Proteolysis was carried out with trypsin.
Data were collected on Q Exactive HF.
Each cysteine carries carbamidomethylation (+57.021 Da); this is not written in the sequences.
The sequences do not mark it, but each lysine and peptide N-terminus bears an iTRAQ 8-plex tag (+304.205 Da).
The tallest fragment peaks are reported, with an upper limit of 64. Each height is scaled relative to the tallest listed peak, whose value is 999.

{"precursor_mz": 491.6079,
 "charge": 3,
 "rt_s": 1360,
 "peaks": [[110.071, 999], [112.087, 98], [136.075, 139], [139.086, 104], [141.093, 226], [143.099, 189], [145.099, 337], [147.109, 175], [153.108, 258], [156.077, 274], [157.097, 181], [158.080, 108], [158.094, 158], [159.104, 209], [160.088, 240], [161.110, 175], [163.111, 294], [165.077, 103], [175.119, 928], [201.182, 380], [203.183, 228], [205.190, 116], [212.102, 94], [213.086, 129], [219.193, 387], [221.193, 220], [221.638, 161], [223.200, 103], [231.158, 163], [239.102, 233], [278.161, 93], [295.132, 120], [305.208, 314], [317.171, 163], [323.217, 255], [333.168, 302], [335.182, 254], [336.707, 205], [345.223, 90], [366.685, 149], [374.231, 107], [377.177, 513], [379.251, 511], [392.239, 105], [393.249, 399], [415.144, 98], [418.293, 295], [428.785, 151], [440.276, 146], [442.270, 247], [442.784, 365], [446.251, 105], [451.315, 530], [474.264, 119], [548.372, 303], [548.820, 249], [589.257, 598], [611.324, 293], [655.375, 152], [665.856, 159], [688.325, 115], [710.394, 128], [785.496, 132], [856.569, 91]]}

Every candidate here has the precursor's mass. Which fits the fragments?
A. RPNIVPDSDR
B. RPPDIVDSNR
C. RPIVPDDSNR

Answer: A

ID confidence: confident
Peak assignments: 112.087 -> imm. R-NH3; 158.094 -> y1-NH3; 175.119 -> y1; 231.158 -> b1++; 295.132 -> y5++; 336.707 -> b3++; 377.177 -> y3; 393.249 -> b4++; 415.144 -> int PDSD; 442.784 -> b5++; 548.820 -> b7++; 589.257 -> y5; 655.375 -> b3-NH3; 688.325 -> y6; 785.496 -> b4